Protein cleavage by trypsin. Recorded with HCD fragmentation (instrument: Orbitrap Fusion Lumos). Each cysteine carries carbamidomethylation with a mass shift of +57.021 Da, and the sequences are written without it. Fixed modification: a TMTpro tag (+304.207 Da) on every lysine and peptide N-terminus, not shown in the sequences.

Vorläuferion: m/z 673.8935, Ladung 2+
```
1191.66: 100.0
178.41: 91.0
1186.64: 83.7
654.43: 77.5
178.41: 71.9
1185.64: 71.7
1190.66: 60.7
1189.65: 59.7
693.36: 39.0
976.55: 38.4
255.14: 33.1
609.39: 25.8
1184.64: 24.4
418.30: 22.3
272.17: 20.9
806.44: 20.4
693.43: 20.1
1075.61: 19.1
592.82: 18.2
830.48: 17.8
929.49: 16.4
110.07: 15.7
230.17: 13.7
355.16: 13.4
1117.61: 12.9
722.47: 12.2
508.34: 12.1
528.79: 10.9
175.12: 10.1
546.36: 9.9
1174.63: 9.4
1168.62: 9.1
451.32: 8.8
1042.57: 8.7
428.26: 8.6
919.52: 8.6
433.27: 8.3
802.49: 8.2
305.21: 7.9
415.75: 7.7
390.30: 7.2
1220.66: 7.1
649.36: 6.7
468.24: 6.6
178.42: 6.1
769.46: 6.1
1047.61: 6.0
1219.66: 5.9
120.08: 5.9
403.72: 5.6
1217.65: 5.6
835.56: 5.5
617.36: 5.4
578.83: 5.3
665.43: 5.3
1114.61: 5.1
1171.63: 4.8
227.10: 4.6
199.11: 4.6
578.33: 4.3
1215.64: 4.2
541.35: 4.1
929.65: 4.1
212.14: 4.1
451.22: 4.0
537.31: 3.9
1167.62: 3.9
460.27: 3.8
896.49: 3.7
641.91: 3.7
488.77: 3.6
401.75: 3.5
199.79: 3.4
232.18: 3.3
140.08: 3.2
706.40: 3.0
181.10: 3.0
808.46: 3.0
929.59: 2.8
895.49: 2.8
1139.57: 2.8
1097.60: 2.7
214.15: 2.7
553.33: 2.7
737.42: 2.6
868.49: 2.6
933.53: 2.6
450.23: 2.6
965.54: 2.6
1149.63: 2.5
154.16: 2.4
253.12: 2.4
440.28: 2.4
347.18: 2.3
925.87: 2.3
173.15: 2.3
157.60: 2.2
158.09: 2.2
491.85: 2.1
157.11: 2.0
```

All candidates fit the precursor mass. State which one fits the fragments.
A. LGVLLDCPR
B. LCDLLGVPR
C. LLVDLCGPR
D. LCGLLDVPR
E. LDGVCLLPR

Candidate B: LCDLLGVPR.

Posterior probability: 0.99
Matched peaks: 654.43 y(6)+ | 693.36 b(3)+ | 976.55 b(6)+ | 255.14 y(2)-NH3+ | 418.30 b(1)+ | 272.17 y(2)+ | 806.44 b(4)+ | 1075.61 b(7)+ | 929.49 y(8)+ | 175.12 y(1)+ | 428.26 y(4)+ | 919.52 b(5)+ | 305.21 tag ion | 390.30 a(1)+ | 769.46 y(7)+ | 1047.61 a(7)+ | 578.33 b(2)+ | 541.35 y(5)+ | 158.09 y(1)-NH3+ | 157.11 y(1)-H2O+